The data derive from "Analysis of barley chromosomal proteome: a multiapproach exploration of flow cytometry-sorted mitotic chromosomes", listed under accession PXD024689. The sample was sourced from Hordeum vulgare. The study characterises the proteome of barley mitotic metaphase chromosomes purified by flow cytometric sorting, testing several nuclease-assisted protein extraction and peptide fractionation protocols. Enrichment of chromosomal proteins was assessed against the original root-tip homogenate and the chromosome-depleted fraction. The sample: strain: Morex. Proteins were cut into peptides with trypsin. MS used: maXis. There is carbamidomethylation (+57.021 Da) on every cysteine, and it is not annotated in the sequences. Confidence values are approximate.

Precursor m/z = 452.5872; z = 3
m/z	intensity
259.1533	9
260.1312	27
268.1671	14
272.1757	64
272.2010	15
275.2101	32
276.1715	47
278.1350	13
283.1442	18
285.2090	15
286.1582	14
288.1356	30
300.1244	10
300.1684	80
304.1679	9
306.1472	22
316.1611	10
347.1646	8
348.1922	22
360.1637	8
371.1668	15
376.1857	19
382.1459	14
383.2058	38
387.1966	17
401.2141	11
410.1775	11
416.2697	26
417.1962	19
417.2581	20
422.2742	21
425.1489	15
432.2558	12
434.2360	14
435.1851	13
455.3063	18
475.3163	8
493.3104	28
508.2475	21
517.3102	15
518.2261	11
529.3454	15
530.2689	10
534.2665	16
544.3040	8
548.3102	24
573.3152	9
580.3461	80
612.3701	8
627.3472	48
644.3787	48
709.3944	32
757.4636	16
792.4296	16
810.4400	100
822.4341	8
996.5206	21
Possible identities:
1. FVIWTESAFKK (confidence 99%)
Modified residues: none
Molecular formula: C67H98N14O16
Calculated monoisotopic mass: 1354.7285 Da
Error: +8.3 ppm
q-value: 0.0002
Residues the ladder does not order: F1-I3
Fragment assignments: {"y2": 275.2101, "int SAF-H2O": 288.1356, "int SAF": 306.1472, "y3": 422.2742, "y4": 493.3104, "y5": 580.3461, "y6": 709.3944, "y7-H2O": 792.4296, "y7": 810.4400, "y8": 996.5206}